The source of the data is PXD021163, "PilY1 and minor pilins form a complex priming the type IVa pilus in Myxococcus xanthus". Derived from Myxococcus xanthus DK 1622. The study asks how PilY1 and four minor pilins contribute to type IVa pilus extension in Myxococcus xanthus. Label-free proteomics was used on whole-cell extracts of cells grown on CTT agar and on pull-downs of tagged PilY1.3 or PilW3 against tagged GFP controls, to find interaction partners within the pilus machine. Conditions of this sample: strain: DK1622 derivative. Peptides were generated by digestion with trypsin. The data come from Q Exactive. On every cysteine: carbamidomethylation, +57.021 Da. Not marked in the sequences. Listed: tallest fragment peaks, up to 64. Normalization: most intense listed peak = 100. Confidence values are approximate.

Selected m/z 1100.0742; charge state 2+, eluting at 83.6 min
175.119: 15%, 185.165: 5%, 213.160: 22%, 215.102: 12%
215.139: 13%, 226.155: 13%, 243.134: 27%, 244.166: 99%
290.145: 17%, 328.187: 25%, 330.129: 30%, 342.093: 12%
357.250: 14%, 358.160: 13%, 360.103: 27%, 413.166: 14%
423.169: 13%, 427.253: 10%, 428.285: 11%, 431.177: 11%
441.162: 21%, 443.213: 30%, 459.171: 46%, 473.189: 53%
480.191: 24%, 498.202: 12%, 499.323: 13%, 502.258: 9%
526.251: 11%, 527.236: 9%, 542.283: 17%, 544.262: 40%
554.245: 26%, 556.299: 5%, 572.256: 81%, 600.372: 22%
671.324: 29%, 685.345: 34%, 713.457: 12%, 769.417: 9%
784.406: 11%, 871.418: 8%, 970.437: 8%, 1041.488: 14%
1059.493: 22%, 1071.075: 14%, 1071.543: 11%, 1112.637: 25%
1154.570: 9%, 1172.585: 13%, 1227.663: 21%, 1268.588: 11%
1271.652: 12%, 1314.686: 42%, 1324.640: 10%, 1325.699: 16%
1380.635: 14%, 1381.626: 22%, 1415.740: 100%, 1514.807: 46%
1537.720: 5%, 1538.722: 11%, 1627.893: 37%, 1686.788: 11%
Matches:
1) IEDDVLVTSDGNEVLTAAIPK (confidence 99%)
Modifications: none
Chemical formula: C95H159N23O36
Mass error: +0.9 ppm
Share of listed intensity explained: 69%
Bonds covered: 15 of 20
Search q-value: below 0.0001
Protein's organism: Myxococcus xanthus
Precursor neutral mass: 2198.134 Da
Matched peaks: 244.166 is y2, 357.250 is y3, 428.285 is y4, 499.323 is y5, 600.372 is y6, 713.457 is y7, 1112.637 is y11, 1227.663 is y12, 1314.686 is y13, 1415.740 is y14, 1514.807 is y15, 1627.893 is y16, 243.134 is b2, 358.160 is b3, 473.189 is b4, 572.256 is b5, 685.345 is b6, 784.406 is b7, 226.155 is y2-H2O, 554.245 is b5-H2O, 215.139 is a2, 544.262 is a5, 185.165 is int VL-CO, 213.160 is int VL, 215.102 is int DV, 328.187 is int DVL, 330.129 is int DDV, 342.093 is int EDD-H2O, 360.103 is int EDD, 427.253 is int DVLV, 443.213 is int DDVL, 459.171 is int EDDV